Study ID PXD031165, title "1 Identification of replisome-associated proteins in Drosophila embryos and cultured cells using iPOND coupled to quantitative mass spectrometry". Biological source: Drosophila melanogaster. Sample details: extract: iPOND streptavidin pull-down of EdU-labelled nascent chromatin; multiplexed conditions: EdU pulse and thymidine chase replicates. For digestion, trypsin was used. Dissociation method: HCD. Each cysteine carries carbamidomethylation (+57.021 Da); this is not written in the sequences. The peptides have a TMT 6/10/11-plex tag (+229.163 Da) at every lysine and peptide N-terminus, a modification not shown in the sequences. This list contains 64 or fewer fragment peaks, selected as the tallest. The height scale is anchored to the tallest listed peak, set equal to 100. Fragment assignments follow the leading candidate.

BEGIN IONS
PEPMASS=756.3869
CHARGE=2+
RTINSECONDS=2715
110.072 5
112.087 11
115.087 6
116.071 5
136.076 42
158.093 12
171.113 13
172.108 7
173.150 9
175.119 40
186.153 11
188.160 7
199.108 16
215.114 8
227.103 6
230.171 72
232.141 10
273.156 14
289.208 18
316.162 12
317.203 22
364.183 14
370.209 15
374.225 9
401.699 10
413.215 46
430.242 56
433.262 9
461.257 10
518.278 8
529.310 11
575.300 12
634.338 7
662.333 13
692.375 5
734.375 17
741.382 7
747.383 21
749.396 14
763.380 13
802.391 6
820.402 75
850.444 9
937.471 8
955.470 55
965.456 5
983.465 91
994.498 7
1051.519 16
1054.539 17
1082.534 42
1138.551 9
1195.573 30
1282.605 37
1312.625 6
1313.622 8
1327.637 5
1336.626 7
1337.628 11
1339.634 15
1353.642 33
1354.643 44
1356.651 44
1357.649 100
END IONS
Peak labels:
- immonium R-NH3, 112.087
- immonium Y, 136.076
- y1-NH3, 158.093
- int PT-CO, 171.113
- y1, 175.119
- int PT, 199.108
- y2-NH3, 215.114
- intact tag, 230.171
- y2, 232.141
- a1, 289.208
- y3-NH3, 316.162
- b1, 317.203
- b2, 374.225
- y4-NH3, 413.215
- y4, 430.242
- a3, 433.262
- b3, 461.257
- b4, 518.278
- y5, 529.310
- b5, 575.300
- a6, 634.338
- b6, 662.333
- y6, 692.375
- precursor-H2O++, 747.383
- y7, 749.396
- b7, 763.380
- b8-H2O, 802.391
- b8, 820.402
- y8, 850.444
- y9, 937.471
- a9, 955.470
- b9-H2O, 965.456
- b9, 983.465
- y10, 994.498
- y11, 1051.519
- a10, 1054.539
- b10, 1082.534
- y12, 1138.551
- y13, 1195.573
Putative peptide: SGSGGSTGYVPTGR (prob. 0.99)
Modifications: only the fixed ones | Molecular formula: C60[13C]4H103N18[15N]O23 | Calculated mass: 1510.7579 Da | Precursor mass error: +0.9 ppm | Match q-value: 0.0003 | Protein: Chromosomal protein D1 (D1, P22058) | Organism: Drosophila melanogaster | Measured neutral mass: 1510.759 Da | Order not fixed by the main ion series: P11-T12